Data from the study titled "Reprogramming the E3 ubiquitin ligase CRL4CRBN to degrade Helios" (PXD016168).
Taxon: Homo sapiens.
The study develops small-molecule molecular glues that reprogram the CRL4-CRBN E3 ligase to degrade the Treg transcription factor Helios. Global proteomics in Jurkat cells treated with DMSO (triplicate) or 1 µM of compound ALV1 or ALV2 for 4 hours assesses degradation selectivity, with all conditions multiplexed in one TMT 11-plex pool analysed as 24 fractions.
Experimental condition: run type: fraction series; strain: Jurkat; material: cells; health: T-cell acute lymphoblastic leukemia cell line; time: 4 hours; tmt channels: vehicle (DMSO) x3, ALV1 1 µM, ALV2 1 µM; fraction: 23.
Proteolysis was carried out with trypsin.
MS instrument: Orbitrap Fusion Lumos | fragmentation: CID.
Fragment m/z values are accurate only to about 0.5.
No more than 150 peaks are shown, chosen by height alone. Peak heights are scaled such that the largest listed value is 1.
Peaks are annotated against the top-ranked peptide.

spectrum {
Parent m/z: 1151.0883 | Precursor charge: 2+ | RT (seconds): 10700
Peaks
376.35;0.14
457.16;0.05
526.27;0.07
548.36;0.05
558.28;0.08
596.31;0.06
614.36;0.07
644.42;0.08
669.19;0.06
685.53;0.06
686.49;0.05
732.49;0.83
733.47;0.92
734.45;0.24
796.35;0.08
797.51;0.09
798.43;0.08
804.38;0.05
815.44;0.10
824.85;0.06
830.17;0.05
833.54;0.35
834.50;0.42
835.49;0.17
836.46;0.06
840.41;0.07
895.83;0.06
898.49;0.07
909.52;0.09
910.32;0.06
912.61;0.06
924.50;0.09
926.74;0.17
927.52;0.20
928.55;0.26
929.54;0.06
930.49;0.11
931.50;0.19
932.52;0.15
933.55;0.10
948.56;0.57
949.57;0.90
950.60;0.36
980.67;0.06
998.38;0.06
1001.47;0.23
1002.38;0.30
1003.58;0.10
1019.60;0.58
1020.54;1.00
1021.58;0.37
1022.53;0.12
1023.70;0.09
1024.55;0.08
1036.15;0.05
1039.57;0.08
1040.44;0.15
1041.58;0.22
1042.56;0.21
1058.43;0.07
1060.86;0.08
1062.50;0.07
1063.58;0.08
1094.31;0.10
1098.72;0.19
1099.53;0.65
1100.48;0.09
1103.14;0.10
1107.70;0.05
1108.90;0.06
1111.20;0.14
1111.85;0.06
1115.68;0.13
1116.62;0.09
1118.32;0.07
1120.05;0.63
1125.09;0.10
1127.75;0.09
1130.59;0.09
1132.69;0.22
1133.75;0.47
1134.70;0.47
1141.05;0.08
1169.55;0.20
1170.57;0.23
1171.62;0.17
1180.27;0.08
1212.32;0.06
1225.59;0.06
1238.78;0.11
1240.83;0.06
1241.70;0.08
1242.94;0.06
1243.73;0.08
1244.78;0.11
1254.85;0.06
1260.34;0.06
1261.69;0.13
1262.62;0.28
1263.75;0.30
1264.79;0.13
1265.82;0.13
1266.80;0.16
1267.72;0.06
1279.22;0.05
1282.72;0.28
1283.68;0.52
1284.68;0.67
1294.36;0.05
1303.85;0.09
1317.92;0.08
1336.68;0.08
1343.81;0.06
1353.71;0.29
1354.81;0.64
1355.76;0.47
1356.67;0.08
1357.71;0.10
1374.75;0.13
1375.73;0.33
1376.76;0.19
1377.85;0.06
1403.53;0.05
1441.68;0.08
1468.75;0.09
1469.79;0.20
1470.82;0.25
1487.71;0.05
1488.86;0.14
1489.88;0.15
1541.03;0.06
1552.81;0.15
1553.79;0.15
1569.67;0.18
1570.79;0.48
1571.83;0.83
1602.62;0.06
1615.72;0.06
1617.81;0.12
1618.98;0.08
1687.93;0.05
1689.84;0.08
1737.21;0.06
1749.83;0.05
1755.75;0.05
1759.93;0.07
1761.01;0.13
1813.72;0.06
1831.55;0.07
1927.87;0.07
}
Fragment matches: 376.35: y1 +K[+229.1629]; 548.36: y3 +GD; 732.49: y5 +PS; 833.54: y6 +T; 948.56: y7 +D; 1019.60: y8 +A; 1132.69: y9 +I; 1261.69: y10 +E; 1374.75: y11 +L; 1687.93: y14 +AEI; 614.36: b6; 927.52: b9 +AEI; 1169.55: b11 +LE; 1282.72: b12 +I; 1353.71: b13 +A; 1468.75: b14 +D; 930.49: y7-18; 931.50: y7-17; 1115.68: y9-17; 1243.73: y10-18; 1470.82: y12-17; 526.27: b5-17; 596.31: b6-18; 796.35: b8-18; 909.52: b9-18; 1336.68: b13-17; 1552.81: b15-17; 932.52: y7-17 isotope; 1116.62: y9-17 isotope; 1553.79: b15-17 isotope
Best match: EDAQVAAEILEIADTPSGDK[+229.1629]
Confidence: highly likely
Runners-up: none in contention
Molecular formula: C95[13C]4H162N23[15N]O38; Mass error: +1.5 ppm; Explained intensity: 22%; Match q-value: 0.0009; Source protein: Annexin A6 (ANXA6, P08133); Organism: Homo sapiens; Observed mass: 2300.162 Da